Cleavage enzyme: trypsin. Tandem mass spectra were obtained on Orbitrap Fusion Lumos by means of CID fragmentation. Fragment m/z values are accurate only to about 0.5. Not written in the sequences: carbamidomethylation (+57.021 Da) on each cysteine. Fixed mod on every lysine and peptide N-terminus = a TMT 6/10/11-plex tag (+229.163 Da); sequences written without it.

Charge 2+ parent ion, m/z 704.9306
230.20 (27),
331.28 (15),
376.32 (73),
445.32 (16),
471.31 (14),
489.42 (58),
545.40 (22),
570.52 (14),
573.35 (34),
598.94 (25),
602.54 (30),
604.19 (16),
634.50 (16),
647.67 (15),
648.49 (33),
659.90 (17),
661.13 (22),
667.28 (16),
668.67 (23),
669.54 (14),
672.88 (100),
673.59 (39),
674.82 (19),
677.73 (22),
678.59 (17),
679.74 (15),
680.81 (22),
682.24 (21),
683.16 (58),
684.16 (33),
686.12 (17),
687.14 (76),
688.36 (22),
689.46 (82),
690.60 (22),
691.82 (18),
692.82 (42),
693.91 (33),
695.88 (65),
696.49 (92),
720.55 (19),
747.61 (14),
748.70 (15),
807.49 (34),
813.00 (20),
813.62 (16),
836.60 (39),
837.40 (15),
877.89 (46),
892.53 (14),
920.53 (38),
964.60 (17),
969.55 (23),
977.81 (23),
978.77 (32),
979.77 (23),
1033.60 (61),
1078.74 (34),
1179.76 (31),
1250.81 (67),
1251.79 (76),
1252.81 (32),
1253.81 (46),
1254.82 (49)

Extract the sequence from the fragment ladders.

The precursor is at m/z 704.9306, its charge is 2+, and its neutral mass is 1407.847 Da.

The y series goes from the C-terminus, and its starting value is water plus a proton (19.018):
y1 376.32: +357.30 = K(+229.16)
y2 489.42: +113.10 = L/I
y3 602.54: +113.12 = L/I
y4 689.46: +86.92 = S
y5 836.60: +147.14 = F
y6 964.60: +128.00 = Q
y7 1078.74: +114.14 = N
Subtract the last y ion from the whole peptide (MH+): 330.11 = T with the terminal +229.16

b ladder, read from the N-terminal end, beginning with a proton (1.007):
b1 331.28: +330.27 = T with the terminal +229.16
b2 445.32: +114.04 = N
b3 573.35: +128.03 = Q
b4 720.55: +147.20 = F
b5 807.49: +86.94 = S
b6 920.53: +113.04 = L/I
b7 1033.60: +113.07 = L/I
The whole peptide (MH+ - H2O) lies 357.24 above the last b ion, matching K(+229.16)

So the match is TNQFSILK, and its mass works out to 1407.849 Da. The masses do not tell L from I, so that choice is not read from the ladders.

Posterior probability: 0.99
Annotated peaks: 331.28 b1; 376.32 y1; 445.32 b2; 471.31 y2-H2O; 489.42 y2; 545.40 a3; 573.35 b3; 602.54 y3; 689.46 y4; 690.60 y4 isotope; 695.88 prec-H2O(2+); 720.55 b4; 807.49 b5; 836.60 y5; 837.40 y5 isotope; 892.53 a6; 920.53 b6; 964.60 y6; 1033.60 b7; 1078.74 y7